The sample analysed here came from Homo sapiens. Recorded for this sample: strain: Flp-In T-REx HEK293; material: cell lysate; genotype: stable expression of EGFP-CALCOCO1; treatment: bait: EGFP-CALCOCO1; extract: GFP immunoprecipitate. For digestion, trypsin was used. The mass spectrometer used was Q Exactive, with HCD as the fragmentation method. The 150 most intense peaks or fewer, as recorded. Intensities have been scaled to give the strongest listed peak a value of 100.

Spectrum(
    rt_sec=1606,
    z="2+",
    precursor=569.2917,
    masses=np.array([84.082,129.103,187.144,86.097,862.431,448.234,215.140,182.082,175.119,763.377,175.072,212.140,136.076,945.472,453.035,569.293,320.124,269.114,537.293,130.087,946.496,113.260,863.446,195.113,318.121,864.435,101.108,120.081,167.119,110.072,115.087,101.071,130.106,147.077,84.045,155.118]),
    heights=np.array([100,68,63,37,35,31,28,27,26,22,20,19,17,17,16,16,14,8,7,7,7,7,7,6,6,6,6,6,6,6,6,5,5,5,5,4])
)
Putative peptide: KM(ox)VSLDIC(cam)R (very high)
PTMs: oxidation on M2 and carbamidomethylation on C8 | Chemical formula: C46H84N14O15S2 | Monoisotopic mass: 1136.5682 Da | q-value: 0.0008 | Source protein: Probable ATP-dependent RNA helicase DDX41 (DDX41, Q9UJV9) | Position in protein: 331-339 | Taxon: Homo sapiens | Observed mass: 1136.569 Da
Peak assignments: 84.082 -> imm. K-NH3, 86.097 -> imm. L/I, 101.108 -> a1, 175.119 -> y1, 212.140 -> b2-CH4SO, 318.121 -> y2-NH3, 448.234 -> y3, 537.293 -> prec-CH4SO 2+, 569.293 -> prec 2+, 763.377 -> y6, 862.431 -> y7